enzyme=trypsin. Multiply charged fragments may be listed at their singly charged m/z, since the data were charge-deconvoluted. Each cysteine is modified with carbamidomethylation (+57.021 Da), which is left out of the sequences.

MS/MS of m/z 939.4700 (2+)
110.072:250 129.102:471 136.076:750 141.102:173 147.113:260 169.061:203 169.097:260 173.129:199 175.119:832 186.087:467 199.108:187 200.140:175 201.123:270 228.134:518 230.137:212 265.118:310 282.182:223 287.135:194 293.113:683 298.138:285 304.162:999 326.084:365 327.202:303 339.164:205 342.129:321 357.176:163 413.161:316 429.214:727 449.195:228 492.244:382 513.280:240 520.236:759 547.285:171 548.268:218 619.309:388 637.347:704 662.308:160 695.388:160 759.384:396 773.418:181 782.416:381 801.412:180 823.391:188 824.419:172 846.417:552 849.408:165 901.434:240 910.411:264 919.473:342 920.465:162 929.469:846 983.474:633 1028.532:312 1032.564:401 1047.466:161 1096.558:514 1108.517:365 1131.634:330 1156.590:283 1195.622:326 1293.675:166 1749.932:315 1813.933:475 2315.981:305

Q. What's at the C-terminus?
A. R = arginine.

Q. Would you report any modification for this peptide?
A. Yes. To be listed: oxidation on M13 and oxidation on M16.

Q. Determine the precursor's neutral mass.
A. It is 1876.925 Da, since (m/z − 1.00728) × 2 gives that value.

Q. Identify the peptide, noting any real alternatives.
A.
  YEVGAVVLHSPLM[Oxidation]SGM[Oxidation]R, probability 99%

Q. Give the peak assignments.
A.
175.119 → y1
520.236 → b5
136.076 → immonium Y
293.113 → b2
983.474 → y9-64
846.417 → y8-64
228.134 → internal VGA
1096.558 → y10-64
759.384 → y7-64
619.309 → b6
492.244 → a5
1195.622 → y11-64
265.118 → a2
327.202 → internal VGAV
910.411 → y8
110.072 → immonium H
449.195 → b4
823.391 → y7
849.408 → y16-17^2
357.176 → internal EVGA
1047.466 → y9

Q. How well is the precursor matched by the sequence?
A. Calculated m/z: 939.4660; error: +4.2 ppm.

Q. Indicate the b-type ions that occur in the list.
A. b2, b4, b5 and b6.

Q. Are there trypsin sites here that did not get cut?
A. Zero.

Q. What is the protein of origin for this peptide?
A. palmitoyl-protein hydrolase (LOC118271411, A0A9R0D7D0, Spodoptera frugiperda), residues 185 to 201; the same sequence is also encoded elsewhere (other genes: 2).